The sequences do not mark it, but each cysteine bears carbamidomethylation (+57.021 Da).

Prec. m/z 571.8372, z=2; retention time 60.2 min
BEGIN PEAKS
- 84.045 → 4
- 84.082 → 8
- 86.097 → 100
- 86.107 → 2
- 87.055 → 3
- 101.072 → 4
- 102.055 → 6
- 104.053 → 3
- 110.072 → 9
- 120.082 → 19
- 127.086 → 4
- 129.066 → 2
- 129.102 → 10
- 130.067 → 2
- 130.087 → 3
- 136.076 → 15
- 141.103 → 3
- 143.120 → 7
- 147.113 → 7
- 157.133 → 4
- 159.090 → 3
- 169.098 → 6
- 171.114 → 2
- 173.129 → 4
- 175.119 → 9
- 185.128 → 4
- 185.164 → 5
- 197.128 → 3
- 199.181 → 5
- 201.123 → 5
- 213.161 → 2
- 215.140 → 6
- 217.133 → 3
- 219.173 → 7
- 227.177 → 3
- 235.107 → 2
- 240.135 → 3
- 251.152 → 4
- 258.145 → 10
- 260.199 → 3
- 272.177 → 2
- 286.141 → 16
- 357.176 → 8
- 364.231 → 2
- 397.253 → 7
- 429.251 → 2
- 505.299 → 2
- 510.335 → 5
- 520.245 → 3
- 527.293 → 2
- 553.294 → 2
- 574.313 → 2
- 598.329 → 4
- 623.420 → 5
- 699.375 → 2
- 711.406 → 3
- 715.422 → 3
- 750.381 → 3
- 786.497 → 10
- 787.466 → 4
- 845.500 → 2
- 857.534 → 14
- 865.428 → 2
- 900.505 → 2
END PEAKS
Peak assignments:
y1 +K	147.11
y2 +L	260.20
y3 +H	397.25
y4 +L	510.34
y5 +I	623.42
y6 +Y	786.50
y7 +A	857.53
b3 +[+27.9949]-SGI	286.14
b4 +A	357.18
b5 +Y	520.25
y1-18	129.10
y1-17	130.09
a3	258.15
internal-GI-28	143.12
internal-IA-28	157.13
internal-GI	171.11
internal-IA	185.13
internal-IL-28	199.18
internal-IL	227.18
internal-AY	235.11
internal-LH	251.15
K-17 immonium	84.08
L/I immonium	86.10
H immonium	110.07
Y immonium	136.08
Assignment: [+27.9949]-SGIAYILHLK (prob. 0.85)
Intensity explained: 64%
Bond coverage: 7 of 9
Protein match: Low-density lipoprotein receptor-related protein 2 (LRP2, P98164)
Species: Homo sapiens

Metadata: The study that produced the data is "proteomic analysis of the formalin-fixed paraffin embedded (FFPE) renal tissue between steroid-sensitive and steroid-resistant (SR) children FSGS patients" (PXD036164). Sample origin: Homo sapiens. Recorded for this sample: material: kidney biopsy, formalin-fixed paraffin-embedded; clinical group: focal segmental glomerulosclerosis (children). Enzyme: trypsin. Peptides were fragmented with HCD and the spectra were recorded on Q Exactive HF.